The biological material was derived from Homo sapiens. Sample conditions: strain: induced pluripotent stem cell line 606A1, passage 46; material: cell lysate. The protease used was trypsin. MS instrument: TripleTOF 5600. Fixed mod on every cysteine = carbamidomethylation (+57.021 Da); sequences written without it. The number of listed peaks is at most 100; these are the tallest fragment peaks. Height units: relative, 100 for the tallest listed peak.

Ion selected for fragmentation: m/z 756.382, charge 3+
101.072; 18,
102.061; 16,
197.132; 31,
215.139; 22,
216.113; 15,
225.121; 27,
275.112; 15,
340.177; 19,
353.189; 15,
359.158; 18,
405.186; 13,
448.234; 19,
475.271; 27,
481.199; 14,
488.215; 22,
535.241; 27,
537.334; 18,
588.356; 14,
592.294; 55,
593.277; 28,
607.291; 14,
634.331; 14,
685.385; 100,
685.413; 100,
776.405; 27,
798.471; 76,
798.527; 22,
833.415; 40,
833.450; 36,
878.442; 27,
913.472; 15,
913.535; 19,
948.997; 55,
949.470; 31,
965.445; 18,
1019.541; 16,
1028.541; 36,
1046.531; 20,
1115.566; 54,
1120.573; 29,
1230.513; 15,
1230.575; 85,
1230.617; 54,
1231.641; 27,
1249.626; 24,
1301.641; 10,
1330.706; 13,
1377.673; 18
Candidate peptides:
#1 ELQPVVSHQETSVGALGSLCR, 0.99
Chemical formula: C95H159N29O33S | Intensity explained: 31% | Backbone bonds with an ion: 10 of 20 | Protein: Protein PIMREG (PIMREG, Q9BSJ6) | Residues: 28-48 | Species: Homo sapiens | Order taken from the database: E1-Q3, P4-H8, S12-V13, G17-S18, L19-R21
Ion assignments: 448.234 y3, 592.294 y5, 353.189 y6²⁺, 776.405 y7, 833.415 y8, 1019.541 y10, 1120.573 y11, 1249.626 y12, 1377.673 y13, 948.997 y18²⁺, 225.121 b2-H2O, 1230.617 b11-H2O, 215.139 a2, 359.158 int QET, 101.072 imm Q